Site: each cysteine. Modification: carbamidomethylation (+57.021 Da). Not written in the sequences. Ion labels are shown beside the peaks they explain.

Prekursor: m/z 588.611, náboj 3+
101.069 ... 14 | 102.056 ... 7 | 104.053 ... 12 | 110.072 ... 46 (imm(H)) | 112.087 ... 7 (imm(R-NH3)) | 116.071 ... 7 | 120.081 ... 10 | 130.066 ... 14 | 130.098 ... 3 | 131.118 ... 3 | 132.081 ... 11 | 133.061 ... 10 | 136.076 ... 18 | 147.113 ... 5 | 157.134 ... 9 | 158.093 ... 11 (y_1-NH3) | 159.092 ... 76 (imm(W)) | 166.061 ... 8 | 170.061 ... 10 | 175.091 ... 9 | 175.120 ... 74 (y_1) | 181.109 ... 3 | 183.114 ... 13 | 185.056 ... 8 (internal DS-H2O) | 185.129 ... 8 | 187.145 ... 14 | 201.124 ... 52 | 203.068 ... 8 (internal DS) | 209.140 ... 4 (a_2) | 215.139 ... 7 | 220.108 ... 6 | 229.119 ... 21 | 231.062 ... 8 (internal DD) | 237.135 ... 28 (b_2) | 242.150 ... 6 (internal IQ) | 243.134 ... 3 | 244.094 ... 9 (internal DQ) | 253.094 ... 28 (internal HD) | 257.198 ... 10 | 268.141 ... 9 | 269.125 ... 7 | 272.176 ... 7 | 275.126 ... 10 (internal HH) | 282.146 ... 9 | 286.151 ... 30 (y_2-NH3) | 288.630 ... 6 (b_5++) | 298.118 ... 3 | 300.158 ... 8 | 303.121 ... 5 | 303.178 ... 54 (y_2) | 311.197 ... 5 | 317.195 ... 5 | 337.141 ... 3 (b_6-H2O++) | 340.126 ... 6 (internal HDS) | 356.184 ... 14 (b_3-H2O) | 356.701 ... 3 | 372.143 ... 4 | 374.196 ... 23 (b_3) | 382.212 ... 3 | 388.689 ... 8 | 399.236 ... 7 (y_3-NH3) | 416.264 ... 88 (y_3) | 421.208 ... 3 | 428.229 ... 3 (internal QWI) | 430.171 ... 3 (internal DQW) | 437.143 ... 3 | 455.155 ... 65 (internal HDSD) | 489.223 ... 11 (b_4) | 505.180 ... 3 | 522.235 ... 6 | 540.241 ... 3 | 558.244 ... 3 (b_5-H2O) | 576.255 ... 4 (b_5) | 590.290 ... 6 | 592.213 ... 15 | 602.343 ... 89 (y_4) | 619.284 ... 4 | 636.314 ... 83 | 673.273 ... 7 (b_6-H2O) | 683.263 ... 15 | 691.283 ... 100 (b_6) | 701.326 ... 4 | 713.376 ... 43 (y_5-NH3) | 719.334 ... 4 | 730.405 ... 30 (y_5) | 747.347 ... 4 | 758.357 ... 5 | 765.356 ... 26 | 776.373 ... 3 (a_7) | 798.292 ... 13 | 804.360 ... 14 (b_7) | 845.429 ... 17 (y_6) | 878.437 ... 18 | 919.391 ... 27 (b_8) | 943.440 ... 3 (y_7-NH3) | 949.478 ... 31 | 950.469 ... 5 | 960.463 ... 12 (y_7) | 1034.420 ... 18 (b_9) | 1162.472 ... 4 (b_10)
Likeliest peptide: VHHDSDLDDQWIQR (prob. 0.99)
Formula: C75H110N24O26
Calculated monoisotopic mass: 1762.8023 Da
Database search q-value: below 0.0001
From protein: thymidine phosphorylase (FUT82_12420, A0AAE6IV10)
Residues: 397-410
Order not shown by the fragments: V1-H2
Looks chimeric with: EVALEPNSYR [z=2] - b_2 229.119, b_3 300.158, y_5 636.314, y_6 765.356, y_7 878.437, y_8 949.478

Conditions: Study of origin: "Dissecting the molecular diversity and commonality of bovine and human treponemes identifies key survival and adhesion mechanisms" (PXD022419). Conditions of this sample: material: cell pellet. The protease used was trypsin. Instrument | Q Exactive.